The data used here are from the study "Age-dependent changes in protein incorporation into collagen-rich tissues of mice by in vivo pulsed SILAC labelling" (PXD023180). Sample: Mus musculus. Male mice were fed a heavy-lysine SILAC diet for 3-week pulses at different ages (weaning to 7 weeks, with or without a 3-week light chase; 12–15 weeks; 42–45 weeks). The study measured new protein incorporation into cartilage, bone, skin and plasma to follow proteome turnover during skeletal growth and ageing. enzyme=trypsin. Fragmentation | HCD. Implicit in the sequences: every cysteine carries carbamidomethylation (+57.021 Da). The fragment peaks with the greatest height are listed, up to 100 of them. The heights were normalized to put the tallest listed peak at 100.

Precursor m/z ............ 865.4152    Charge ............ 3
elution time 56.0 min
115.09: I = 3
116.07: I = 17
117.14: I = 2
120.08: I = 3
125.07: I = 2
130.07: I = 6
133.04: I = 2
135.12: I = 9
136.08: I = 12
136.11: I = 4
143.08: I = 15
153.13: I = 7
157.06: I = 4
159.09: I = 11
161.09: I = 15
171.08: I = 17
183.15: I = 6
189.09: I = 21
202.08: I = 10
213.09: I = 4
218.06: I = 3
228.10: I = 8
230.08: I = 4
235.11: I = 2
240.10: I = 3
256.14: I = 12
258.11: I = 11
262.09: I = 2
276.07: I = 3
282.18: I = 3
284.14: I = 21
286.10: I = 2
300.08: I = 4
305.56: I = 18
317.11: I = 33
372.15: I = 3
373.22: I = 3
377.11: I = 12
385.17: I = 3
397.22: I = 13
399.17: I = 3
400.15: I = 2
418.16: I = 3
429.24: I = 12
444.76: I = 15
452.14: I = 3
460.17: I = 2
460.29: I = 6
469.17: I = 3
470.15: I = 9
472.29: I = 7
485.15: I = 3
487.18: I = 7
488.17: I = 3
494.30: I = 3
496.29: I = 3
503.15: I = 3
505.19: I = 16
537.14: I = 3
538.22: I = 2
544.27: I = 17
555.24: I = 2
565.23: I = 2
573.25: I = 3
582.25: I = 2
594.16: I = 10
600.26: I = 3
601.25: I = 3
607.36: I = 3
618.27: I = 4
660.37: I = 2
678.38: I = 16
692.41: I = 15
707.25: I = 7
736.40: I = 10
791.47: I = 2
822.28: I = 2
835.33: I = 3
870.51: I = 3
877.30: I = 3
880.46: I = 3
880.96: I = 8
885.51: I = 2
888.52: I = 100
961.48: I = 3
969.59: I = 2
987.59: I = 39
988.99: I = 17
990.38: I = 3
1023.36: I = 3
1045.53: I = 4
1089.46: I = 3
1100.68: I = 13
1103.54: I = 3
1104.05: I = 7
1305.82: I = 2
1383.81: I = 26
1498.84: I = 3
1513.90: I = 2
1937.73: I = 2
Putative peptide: STSNDLGCTCDPWIVPIK[+6.0201]DFEK[+6.0201]
Certainty: very strong
Modified residues: a heavy SILAC label on K18 and a heavy SILAC label on K22
Molecular formula: C100[13C]12H172N28O38S2
Theoretical neutral mass: 2593.2231 Da
Precursor mass error: +0.2 ppm
Share of listed intensity explained: 73%
Bond coverage: 15 of 21
Organism: Mus musculus
Precursor neutral mass: 2593.224 Da
Stretches of unproven order: S1-T2, S3-D5, G7-C8, T9-C10, P12-W13
Assigned peaks:
| m/z | ion |
|---|---|
| 153.13 | y1 +K[+6.0201] |
| 282.18 | y2 +E |
| 429.24 | y3 +F |
| 544.27 | y4 +D |
| 678.38 | y5 +K[+6.0201] |
| 791.47 | y6 +I |
| 888.52 | y7 +P |
| 444.76 | y7²⁺ |
| 987.59 | y8 +V |
| 494.30 | y8²⁺ |
| 1100.68 | y9 +I |
| 1383.81 | y11 +PW |
| 692.41 | y11²⁺ |
| 1498.84 | y12 +D |
| 880.46 | y14²⁺ +TC |
| 988.99 | y16²⁺ +GC |
| 1045.53 | y17²⁺ +L |
| 189.09 | b2 +ST |
| 505.19 | b5 +SND |
| 618.27 | b6 +L |
| 835.33 | b8 +GC |
| 135.12 | y1-H2O |
| 136.11 | y1-NH3 |
| 660.37 | y5-H2O |
| 870.51 | y7-H2O |
| 969.59 | y8-H2O |
| 171.08 | b2-H2O |
| 258.11 | b3-H2O |
| 372.15 | b4-H2O |
| 487.18 | b5-H2O |
| 488.17 | b5-NH3 |
| 600.26 | b6-H2O |
| 601.25 | b6-NH3 |
| 161.09 | a2 |
| 202.08 | internal SN |
| 213.09 | internal DP |
| 218.06 | internal GC |
| 230.08 | internal ND |
| 256.14 | internal PW-CO |
| 262.09 | internal CT |
| 276.07 | internal CD |
| 284.14 | internal PW |
| 317.11 | internal SND |
| 377.11 | internal TCD |
| 397.22 | internal PWI |
| 399.17 | internal DPW |
| 418.16 | internal TSND |
| 460.29 | internal PIK[+6.0201]D |
| 496.29 | internal PWIV |
| 537.14 | internal CTCD |
| 607.36 | internal PIK[+6.0201]DF |
| 736.40 | internal PIK[+6.0201]DFE |
| 120.08 | F immonium |
| 133.04 | C(cam) immonium |
| 159.09 | W immonium |